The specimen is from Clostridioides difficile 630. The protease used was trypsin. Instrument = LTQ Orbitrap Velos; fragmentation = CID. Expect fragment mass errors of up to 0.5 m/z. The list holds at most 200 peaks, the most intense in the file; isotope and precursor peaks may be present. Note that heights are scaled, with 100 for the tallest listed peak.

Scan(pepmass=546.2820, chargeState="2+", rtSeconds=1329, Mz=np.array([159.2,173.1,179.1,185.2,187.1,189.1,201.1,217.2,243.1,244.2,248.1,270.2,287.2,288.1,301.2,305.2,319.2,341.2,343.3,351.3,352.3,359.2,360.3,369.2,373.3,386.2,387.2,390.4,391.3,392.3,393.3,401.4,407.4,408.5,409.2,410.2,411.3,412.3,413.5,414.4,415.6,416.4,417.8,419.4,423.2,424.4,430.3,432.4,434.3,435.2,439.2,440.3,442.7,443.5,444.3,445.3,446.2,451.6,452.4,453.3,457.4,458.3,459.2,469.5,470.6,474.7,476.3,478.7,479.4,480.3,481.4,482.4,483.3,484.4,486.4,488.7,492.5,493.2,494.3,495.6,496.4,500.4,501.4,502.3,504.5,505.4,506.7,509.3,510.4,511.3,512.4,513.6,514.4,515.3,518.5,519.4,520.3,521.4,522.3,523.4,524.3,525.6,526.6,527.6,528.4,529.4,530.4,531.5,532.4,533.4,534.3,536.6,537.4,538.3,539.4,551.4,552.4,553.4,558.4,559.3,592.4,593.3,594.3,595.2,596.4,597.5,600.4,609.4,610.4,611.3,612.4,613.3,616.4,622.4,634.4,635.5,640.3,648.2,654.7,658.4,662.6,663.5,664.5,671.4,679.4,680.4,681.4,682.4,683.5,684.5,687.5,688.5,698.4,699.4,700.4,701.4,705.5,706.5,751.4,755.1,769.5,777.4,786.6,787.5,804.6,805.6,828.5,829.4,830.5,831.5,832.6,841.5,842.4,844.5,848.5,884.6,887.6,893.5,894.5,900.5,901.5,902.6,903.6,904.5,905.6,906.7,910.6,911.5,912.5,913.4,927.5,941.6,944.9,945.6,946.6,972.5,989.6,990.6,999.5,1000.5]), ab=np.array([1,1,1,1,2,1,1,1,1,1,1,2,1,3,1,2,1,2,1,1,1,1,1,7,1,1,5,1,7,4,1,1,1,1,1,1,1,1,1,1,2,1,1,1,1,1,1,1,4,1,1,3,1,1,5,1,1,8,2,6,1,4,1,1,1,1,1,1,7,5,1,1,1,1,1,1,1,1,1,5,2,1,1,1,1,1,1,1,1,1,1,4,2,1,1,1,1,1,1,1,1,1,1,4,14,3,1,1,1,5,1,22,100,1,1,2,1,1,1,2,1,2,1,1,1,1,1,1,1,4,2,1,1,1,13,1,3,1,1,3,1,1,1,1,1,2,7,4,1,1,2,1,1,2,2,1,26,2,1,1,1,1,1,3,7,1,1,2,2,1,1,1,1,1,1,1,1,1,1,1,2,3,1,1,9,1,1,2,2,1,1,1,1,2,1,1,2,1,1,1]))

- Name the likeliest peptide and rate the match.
  GETVATVEGTK
Assignment confidence: 99%
Next best: none in contention

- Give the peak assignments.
  y3 at 305.2, y4 at 434.3, y5 at 533.4, y6 at 634.4, y7 at 705.5, y8 at 804.6, y9 at 905.6, y9^2 at 453.3, b3 at 288.1, b4 at 387.2, b5 at 458.3, b7 at 658.4, b4-18 at 369.2, b5-18 at 440.3, b7-18 at 640.3, precursor-18^2 at 537.4, y4 13C at 435.2, b5 13C at 459.2, y5 13C at 534.3, y6 13C at 635.5, y7 13C at 706.5, y8 13C at 805.6, y9 13C at 906.7

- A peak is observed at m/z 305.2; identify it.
  The annotation at m/z 305.2 is y3, which stands for the last 3 residues (GTK), charge 1+.